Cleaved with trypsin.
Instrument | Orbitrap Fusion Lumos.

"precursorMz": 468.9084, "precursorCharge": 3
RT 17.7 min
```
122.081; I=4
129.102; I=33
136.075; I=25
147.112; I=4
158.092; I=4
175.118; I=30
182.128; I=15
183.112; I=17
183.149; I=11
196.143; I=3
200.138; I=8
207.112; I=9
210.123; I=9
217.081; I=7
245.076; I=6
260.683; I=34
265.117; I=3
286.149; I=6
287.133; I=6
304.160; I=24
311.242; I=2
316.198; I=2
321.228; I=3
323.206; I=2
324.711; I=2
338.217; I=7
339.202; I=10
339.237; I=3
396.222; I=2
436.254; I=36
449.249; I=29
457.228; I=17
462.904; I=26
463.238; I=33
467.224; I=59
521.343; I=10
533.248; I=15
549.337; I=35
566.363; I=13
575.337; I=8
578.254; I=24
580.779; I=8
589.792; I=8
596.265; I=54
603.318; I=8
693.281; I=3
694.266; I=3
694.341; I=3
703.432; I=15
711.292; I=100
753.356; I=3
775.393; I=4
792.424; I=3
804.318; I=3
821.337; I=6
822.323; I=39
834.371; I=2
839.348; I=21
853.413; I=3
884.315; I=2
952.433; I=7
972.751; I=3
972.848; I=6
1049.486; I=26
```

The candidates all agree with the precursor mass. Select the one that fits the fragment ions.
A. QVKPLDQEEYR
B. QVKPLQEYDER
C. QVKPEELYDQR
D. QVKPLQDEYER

D = QVKPLQDEYER. Matched b and y ions stand at 7 for A, 7 for B, 4 for C and 9 for D.

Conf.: secure
Interpreted peaks: 136.075: imm(Y), 158.092: y1-NH3, 175.118: y1, 200.138: a2, 210.123: b2-H2O, 217.081: int(DE-CO), 245.076: int(DE), 286.149: y2-H2O, 287.133: y2-NH3, 304.160: y2, 338.217: b3-H2O, 339.202: b3-NH3, 339.237: int(KPL), 396.222: b7-H2O²⁺, 436.254: b4-NH3, 462.904: p-H2O³⁺, 463.238: p-H2O³⁺ 13C, 467.224: y3, 549.337: b5-NH3, 566.363: b5, 578.254: y4-H2O, 580.779: y9-NH3²⁺, 596.265: y4, 693.281: y5-H2O, 694.266: y5-NH3, 711.292: y5, 792.424: b7-NH3, 821.337: y6-H2O, 822.323: y6-NH3, 839.348: y6, 952.433: y7, 1049.486: y8